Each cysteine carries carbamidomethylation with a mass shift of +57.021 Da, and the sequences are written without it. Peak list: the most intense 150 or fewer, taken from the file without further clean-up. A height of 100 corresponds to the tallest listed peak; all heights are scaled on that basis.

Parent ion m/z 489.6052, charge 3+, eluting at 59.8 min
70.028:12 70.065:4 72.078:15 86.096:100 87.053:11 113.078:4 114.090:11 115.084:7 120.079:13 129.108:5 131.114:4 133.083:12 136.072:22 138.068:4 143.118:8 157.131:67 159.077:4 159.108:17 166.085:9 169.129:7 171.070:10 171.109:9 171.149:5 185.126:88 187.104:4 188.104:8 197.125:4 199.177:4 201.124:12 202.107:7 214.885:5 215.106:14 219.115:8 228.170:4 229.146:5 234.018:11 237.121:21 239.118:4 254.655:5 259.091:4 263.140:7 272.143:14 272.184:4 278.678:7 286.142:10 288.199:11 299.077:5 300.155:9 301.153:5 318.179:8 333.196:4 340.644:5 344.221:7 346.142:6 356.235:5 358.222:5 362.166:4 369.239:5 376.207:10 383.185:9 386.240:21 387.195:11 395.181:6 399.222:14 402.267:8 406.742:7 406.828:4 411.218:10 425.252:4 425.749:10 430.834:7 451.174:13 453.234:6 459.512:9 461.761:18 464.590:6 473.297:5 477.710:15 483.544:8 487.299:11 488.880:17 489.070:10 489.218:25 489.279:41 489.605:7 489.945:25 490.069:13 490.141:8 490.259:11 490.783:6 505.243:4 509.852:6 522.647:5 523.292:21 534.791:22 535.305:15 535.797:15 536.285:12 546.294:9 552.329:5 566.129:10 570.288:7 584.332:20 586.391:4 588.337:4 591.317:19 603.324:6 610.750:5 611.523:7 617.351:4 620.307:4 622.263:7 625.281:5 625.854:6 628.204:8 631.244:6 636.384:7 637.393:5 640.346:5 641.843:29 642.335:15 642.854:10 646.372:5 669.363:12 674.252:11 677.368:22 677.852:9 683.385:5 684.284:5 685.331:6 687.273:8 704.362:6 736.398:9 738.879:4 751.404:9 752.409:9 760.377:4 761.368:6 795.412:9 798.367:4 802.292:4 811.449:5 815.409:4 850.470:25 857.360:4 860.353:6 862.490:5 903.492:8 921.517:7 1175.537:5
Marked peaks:
- 386.24: y4
- 523.29: y5
- 636.38: y6
- 751.40: y7
- 376.21: y7 2+
- 850.47: y8
- 425.75: y8 2+
- 921.52: y9
- 534.79: y10 2+
- 584.33: y11 2+
- 641.84: y12 2+
- 677.37: y13 2+
- 185.13: b2
- 300.16: b3
- 399.22: b4
- 546.29: b5
- 201.12: y2-NH3
- 903.49: y9-H2O
- 157.13: a2
- 489.61: precursor 3+
- 219.12: internal FA
- 286.14: internal ADV
- 318.18: internal VFA
- 70.07: Imm-P
- 72.08: Imm-V
- 86.10: Imm-L/I
- 120.08: Imm-F
- 637.39: y6 M+1
Candidate: IADVFAVDIHPAAK - near certain
Explained intensity: 37%
Cleavages seen: 10 of 13
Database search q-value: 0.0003
Observed mass: 1465.794 Da
Stretches of unproven order: P11-K14

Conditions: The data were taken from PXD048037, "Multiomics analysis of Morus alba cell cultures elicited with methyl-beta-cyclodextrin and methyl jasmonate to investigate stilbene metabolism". The sample is from Morus alba. Lyophilized cells washed, phenol protein extraction, methanol/ammonium acetate precipitation, trypsin digestion, C18 cleanup; Agilent 1290 UHPLC with AdvanceBio Peptide mapping column, 3-40% ACN gradient, 6550 iFunnel Q-TOF, Auto MS/MS top 20, label-free. Experimental condition: material: suspension culture cells; extract: total protein, phenol extraction, tryptic digest. Protease: trypsin. The measurements used 6550 iFunnel Q-TOF LC/MS as the mass spectrometer and CID for fragmentation.